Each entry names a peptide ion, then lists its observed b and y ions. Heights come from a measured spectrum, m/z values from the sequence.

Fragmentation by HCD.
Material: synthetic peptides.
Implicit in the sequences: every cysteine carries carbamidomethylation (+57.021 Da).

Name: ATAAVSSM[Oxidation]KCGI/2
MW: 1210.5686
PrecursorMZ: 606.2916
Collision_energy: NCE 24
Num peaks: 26
132.102 2 y1
173.092 8 b2
189.123 7 y2
244.129 9 b3
315.166 46 b4
349.154 5 y3
399.678 1 y7 2+
414.235 32 b5
449.212 4 y8 2+
477.249 9 y4
484.731 4 y9 2+
501.267 7 b6
512.234 5 b10 2+
520.249 14 y10 2+
540.744 8 b11 2+
570.773 3 y11 2+
624.284 9 y5
711.316 24 y6
735.334 3 b8
798.348 100 y7
863.429 4 b9
897.417 38 y8
968.454 16 y9
1023.460 7 b10
1039.491 11 y10
1080.481 6 b11

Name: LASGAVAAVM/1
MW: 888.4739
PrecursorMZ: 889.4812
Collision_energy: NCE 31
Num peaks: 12
150.058 3 y1
185.128 7 b2
249.127 11 y2
272.160 6 b3
320.164 2 y3
329.182 18 b4
400.219 76 b5
490.269 3 y5
499.287 70 b6
570.325 100 b7
641.362 88 b8
740.430 16 b9

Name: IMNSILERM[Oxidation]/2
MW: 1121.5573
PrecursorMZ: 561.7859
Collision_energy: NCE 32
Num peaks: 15
166.053 7 y1
245.132 38 b2
322.154 13 y2
359.175 12 b3
439.724 1 y7 2+
446.207 10 b4
451.197 23 y3
505.244 2 y8 2+
559.291 2 b5
564.281 79 y4
677.365 27 y5
764.397 38 y6
878.440 100 y7
957.519 2 b8
1009.481 24 y8